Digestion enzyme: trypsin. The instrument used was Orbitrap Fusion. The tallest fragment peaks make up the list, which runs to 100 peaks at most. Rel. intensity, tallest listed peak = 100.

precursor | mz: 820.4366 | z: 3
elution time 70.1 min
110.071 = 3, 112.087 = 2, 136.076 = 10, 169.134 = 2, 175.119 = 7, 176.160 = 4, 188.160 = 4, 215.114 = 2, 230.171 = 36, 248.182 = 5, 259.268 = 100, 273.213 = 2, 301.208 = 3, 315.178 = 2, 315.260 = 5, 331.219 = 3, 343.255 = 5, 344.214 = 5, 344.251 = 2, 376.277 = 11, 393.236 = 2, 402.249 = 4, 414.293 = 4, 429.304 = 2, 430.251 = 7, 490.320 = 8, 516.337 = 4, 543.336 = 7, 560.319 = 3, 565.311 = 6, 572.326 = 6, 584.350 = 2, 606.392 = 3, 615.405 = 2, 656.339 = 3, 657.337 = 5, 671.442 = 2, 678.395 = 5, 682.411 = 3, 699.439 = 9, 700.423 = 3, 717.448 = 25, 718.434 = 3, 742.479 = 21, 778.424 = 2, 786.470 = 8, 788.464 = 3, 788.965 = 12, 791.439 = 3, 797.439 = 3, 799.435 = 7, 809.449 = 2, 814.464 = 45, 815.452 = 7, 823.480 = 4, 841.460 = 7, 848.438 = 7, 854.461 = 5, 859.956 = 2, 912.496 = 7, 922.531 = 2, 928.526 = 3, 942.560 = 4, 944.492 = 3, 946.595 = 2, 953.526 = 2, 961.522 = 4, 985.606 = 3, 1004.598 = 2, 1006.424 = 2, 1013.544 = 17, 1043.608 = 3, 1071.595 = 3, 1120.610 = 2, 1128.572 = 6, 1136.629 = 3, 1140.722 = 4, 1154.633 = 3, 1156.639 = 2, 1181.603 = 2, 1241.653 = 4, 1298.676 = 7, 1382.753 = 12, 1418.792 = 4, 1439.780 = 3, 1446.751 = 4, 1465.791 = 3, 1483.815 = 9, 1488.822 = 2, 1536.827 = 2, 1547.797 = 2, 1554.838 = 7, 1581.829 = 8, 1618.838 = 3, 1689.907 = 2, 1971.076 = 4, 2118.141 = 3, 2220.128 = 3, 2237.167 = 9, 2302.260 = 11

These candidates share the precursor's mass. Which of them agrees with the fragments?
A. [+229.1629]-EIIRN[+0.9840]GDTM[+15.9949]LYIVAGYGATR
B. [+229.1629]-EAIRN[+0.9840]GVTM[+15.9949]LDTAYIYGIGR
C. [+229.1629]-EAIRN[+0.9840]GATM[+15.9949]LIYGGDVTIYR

Option B.

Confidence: good
Annotated peaks:
- Imm-R-NH3, 112.09
- Imm-Y, 136.08
- y1, 175.12
- y2-NH3, 215.11
- tag ion, 230.17
- a1, 331.22
- y4, 402.25
- b2, 430.25
- b3, 543.34
- y5, 565.31
- a4, 671.44
- y6, 678.40
- b4-NH3, 682.41
- b4, 699.44
- a5, 786.47
- b5-NH3, 797.44
- b5, 814.46
- y7, 841.46
- b6-NH3, 854.46
- y8, 912.50
- b7-NH3, 953.53
- y9, 1013.54
- a8, 1043.61
- b8, 1071.60
- y10, 1128.57
- b9-CH4SO, 1154.63
- y11, 1241.65
- b11-CH4SO, 1382.75
- b11, 1446.75
- b12, 1547.80
- b13-CH4SO, 1554.84
- y15-CH4SO, 1581.83
- b13, 1618.84